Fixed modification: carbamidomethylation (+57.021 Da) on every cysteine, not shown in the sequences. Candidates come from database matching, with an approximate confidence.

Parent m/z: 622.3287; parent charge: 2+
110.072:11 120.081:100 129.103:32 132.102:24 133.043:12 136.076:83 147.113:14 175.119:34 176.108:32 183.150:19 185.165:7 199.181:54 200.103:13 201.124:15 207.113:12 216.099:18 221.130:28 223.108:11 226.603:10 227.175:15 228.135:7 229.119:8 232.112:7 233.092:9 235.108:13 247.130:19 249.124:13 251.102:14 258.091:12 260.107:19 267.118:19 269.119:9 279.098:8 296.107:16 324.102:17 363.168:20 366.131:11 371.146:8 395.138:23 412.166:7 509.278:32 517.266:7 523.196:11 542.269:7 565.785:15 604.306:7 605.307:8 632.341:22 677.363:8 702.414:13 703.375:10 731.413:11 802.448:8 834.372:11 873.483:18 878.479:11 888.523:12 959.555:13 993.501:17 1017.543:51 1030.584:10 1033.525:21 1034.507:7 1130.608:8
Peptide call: IPCAVVSNLDR
Chance of being right: 90%
Other contenders: none in contention
Mods: only the fixed ones
Formula: C52H90N16O17S
Calculated monoisotopic mass: 1242.6391 Da
Explained intensity: 13%
Backbone bonds with an ion: 8 of 10
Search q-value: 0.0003
Measured neutral mass: 1242.643 Da
Identified fragments:
175.119	y1
1033.525	y9
183.150	a2
873.483	y8
565.785	y10^2
133.043	immonium C(cam)
703.375	y6
802.448	y7
604.306	y5
517.266	y4

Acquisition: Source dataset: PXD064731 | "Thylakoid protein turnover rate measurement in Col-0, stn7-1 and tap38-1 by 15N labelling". Sampled organism(s): Arabidopsis thaliana. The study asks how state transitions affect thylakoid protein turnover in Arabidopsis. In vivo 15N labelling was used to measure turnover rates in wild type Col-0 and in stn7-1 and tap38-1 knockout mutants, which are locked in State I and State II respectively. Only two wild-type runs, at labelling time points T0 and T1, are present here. Recorded for this sample: strain: Col-0; genotype: wild type; treatment: 15N metabolic labelling. Digestion: trypsin. Instrument and fragmentation method: Orbitrap Exploris 240, HCD.